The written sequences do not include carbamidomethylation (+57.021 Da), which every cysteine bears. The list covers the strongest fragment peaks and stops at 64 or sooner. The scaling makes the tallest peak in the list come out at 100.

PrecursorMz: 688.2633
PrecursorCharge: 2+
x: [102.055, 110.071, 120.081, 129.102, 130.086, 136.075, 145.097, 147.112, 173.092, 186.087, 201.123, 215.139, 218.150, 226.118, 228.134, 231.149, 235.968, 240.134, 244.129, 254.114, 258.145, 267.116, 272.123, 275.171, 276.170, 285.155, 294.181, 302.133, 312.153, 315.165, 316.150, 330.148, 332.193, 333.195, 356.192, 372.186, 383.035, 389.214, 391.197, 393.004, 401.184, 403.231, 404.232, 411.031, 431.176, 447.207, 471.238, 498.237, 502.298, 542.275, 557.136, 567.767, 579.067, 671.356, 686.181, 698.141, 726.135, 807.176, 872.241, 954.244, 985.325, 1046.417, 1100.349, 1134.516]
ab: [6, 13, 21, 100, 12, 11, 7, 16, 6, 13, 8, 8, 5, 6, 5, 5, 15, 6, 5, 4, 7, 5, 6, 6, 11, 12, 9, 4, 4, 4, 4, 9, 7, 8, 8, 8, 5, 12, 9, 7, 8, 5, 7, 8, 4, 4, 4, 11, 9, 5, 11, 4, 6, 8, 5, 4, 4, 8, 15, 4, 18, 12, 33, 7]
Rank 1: no reliable match
Neutral mass: 1374.512 Da

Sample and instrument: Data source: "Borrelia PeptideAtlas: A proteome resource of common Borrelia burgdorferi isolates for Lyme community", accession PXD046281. The sample material stems from Borreliella burgdorferi. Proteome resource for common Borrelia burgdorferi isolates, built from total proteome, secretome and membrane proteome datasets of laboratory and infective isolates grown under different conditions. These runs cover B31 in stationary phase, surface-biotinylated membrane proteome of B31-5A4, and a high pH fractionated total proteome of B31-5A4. Sample conditions: run type: fraction series; strain: B31-5A4; extract: total proteome, high pH reversed-phase fractionation; fraction: fraction 11.